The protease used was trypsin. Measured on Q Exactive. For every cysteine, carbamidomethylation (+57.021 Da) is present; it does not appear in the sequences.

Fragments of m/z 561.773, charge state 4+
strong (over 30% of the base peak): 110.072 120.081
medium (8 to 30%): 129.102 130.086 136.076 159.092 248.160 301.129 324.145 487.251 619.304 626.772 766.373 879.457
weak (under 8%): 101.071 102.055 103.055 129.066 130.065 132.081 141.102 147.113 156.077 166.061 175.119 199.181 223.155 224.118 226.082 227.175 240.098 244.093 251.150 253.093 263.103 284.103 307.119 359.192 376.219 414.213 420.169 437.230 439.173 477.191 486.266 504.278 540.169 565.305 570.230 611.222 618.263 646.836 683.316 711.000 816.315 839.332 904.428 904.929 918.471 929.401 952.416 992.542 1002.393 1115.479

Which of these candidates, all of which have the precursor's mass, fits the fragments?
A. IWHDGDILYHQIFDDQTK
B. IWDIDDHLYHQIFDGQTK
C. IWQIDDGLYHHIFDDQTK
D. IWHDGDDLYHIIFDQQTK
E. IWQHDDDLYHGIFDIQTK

Candidate D, IWHDGDDLYHIIFDQQTK.

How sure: 0.99
What each peak is:
mz,ion
147.11,y1
248.16,y2
376.22,y3
504.28,y4
619.30,y5
766.37,y6
879.46,y7
992.54,y8
565.31,y9^2+
646.84,y10^2+
904.43,y15^2+
711.00,y17^3+
437.23,b3
839.33,b7
420.17,b7^2+
952.42,b8
1115.48,b9
626.77,b10^2+
683.32,b11^2+
129.10,y1-H2O
130.09,y1-NH3
359.19,y3-NH3
486.27,y4-H2O
487.25,y4-NH3
199.18,internal II-CO
223.16,internal HI-CO
227.18,internal II
244.09,internal DQ
251.15,internal HI
253.09,internal HD
263.10,internal FD
301.13,internal YH
324.15,internal WH
414.21,internal LYH
439.17,internal WHD
101.07,imm Q
110.07,imm H
120.08,imm F
136.08,imm Y
159.09,imm W
904.93,y15^2+ isotope